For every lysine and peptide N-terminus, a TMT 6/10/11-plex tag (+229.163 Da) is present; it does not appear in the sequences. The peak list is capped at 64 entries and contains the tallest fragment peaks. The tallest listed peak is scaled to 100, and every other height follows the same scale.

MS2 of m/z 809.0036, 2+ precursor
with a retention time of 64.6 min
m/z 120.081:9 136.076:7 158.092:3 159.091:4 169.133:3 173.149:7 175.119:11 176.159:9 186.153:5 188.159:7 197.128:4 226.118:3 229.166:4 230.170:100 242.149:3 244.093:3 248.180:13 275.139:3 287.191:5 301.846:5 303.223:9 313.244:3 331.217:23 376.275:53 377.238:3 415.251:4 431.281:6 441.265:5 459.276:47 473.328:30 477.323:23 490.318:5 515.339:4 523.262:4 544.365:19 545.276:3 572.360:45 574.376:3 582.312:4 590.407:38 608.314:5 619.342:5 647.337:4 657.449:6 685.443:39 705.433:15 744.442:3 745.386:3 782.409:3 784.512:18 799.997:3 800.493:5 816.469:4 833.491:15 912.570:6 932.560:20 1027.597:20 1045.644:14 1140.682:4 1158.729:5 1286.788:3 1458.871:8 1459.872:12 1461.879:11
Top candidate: TQIIVQDLTK
Probability correct: 99%
Mods: only the fixed ones
Formula: C67[13C]8H131N15[15N]2O21
Theoretical neutral mass: 1615.9915 Da
Precursor mass error: +0.7 ppm
Intensity explained: 71%
Bonds covered: 9 of 9
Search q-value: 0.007
Precursor neutral mass: 1615.993 Da
Order not shown by the fragments: none
Marked peaks: whole tag = 230.170; internal QI = 242.149; internal QD = 244.093; a_1 = 303.223; b_1 = 331.217; y_1 = 376.275; a_2 = 431.281; b_2-H2O = 441.265; b_2 = 459.276; y_2 = 477.323; a_3 = 544.365; b_3 = 572.360; y_3 = 590.407; a_4 = 657.449; b_4 = 685.443; y_4 = 705.433; b_5 = 784.512; p-H2O^2+ = 799.997; p-NH3^2+ = 800.493; y_5-NH3 = 816.469; y_5 = 833.491; b_6 = 912.570; y_6 = 932.560; b_7 = 1027.597; y_7 = 1045.644; b_8 = 1140.682; y_8 = 1158.729; y_9 = 1286.788

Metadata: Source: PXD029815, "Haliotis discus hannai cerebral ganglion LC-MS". The sample analysed here came from Haliotis discus hannai. Conditions of this sample: run type: fraction series; material: cerebral ganglion; time of day: 00:00 (group D) and 12:00 (group L) mixed in TMT set. Proteins were subjected to digestion with trypsin. Spectra were recorded on LTQ FT using HCD fragmentation.